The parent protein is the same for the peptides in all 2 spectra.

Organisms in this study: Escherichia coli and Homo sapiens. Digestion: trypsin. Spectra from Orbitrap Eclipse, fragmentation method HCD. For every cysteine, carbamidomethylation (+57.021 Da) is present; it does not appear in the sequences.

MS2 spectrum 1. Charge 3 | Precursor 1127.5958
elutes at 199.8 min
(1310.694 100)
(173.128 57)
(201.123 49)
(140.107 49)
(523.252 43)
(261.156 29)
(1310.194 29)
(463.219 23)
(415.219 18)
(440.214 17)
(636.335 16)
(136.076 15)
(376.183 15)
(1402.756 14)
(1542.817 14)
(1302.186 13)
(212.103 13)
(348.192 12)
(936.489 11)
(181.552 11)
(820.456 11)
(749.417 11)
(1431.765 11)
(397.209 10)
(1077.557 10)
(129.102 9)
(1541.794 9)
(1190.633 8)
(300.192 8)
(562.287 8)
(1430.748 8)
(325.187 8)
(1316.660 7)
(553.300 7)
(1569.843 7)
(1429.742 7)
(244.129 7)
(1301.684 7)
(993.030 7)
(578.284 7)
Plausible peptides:
1) SIVDYK[Propionyl]PNLDLLEQQHQLIQEALIFDNK (prob. 0.90)
Ions assigned: y2 at 261.156, y3 at 376.183, y4 at 523.252, y5 at 636.335, y6 at 749.417, y7 at 820.456, y9 at 1077.557, y10 at 1190.633, y22 2+ at 1310.194, b2 at 201.123, b3 at 300.192, b4 at 415.219, b5 at 578.284, y1-H2O at 129.102, y2-NH3 at 244.129, y22-NH3 2+ at 1301.684, b4-H2O at 397.209, a2 at 173.128, PN internal at 212.103, PNL internal at 325.187, YK[Propionyl] internal at 348.192, PNLD internal at 440.214, DYK[Propionyl] internal at 463.219, PNLDL internal at 553.300, VDYK[Propionyl] internal at 562.287, imm. Y at 136.076, y22-NH3 2+ 13C at 1302.186

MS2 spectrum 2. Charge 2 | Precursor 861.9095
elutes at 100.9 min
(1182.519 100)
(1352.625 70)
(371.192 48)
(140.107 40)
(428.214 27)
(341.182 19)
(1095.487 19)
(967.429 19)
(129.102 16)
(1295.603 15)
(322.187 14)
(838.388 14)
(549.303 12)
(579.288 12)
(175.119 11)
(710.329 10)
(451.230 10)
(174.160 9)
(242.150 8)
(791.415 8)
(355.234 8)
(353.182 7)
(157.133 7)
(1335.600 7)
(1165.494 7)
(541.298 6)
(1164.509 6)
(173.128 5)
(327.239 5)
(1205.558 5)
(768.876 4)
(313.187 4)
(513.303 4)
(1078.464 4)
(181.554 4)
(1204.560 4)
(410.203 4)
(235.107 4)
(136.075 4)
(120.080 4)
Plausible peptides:
1) DAK[Propionyl]GISQEQMQEFR (prob. 0.90)
Ions assigned: y1 at 175.119, y2 at 322.187, y3 at 451.230, y4 at 579.288, y5 at 710.329, y6 at 838.388, y7 at 967.429, y8 at 1095.487, y9 at 1182.519, y10 at 1295.603, y11 at 1352.625, y12 2+ at 768.876, b3 at 371.192, b4 at 428.214, b5 at 541.298, y8-NH3 at 1078.464, y9-H2O at 1164.509, y9-NH3 at 1165.494, y11-NH3 at 1335.600, b3-H2O at 353.182, b4-H2O at 410.203, a5 at 513.303, K[Propionyl]G internal at 242.150, AK[Propionyl]G internal at 313.187, K[Propionyl]GI internal at 355.234, imm. F at 120.080

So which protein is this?
Alpha-actinin-4 (ACTN4, O43707, Homo sapiens).

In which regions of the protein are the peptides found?
SIVDYKPNLDLLEQQHQLIQEALIFDNK (696-723), DAKGISQEQMQEFR (758-771).

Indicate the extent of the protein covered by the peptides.
The sequence coverage is 42 of 911 residues, equal to 5%.